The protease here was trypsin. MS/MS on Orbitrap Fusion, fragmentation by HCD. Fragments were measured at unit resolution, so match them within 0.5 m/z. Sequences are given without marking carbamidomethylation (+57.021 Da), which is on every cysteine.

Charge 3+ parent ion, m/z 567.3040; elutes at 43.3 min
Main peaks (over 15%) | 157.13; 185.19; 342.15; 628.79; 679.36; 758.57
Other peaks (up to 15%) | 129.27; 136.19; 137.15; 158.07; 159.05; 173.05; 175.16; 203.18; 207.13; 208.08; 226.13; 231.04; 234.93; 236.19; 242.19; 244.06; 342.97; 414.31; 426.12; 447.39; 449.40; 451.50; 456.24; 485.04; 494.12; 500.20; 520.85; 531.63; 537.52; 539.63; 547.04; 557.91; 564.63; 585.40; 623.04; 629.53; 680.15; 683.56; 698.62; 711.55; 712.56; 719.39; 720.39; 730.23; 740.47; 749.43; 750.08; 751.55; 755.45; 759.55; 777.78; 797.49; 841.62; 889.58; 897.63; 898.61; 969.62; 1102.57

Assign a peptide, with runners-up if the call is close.
1) ALGTTSEEIDIRPAAR (very strong, 99%)

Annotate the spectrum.
758.57 [y14²⁺], 157.13 [a2 or y1-H2O], 628.79 [y11²⁺], 679.36 [y12²⁺], 185.19 [b2], 749.43 [y14-H2O²⁺], 500.20 [b10-H2O²⁺ or y14-H2O³⁺], 414.31 [y4], 520.85 [y9²⁺], 456.24 [y8²⁺], 175.16 [y1], 585.40 [y10²⁺], 242.19 [b3]

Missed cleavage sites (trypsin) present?
The peptide contains none.

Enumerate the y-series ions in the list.
y1, y4, y8, y9, y10, y11, y12 and y14.